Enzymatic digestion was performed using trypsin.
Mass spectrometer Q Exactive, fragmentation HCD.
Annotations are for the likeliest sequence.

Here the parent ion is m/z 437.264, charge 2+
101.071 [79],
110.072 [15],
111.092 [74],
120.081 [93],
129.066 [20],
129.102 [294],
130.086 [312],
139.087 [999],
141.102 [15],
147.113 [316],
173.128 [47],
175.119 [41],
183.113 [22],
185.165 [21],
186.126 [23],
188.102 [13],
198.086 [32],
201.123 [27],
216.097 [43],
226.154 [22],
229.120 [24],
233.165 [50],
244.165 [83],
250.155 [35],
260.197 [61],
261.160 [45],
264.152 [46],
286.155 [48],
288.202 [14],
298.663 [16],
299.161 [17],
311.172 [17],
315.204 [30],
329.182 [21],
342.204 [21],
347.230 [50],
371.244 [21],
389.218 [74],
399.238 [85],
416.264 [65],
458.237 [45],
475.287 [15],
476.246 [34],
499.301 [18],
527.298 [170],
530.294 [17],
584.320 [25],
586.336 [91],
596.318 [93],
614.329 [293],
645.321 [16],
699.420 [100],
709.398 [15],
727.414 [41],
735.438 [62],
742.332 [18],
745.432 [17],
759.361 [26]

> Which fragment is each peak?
{"Imm-Q": 101.07, "y1-H2O": 129.10, "y1-NH3": 130.09, "y1": 147.11, "y2": 260.20, "b4^2": 264.15, "b2": 286.16, "b5-H2O^2": 298.66, "IQS-H2O internal": 311.17, "IQS internal": 329.18, "y3": 347.23, "a3": 371.24, "b3": 399.24, "y4": 475.29, "a4": 499.30, "b4": 527.30, "a5": 586.34, "b5-H2O": 596.32, "b5": 614.33, "a6": 699.42, "b6-H2O": 709.40, "b6": 727.41}

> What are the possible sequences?
REIQSLK
Posterior probability: 98%

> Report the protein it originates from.
Golgin subfamily A member 3 (GOLGA3, Q08378), residues 1298 to 1304.

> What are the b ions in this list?
b2, b3, b4, b5 and b6.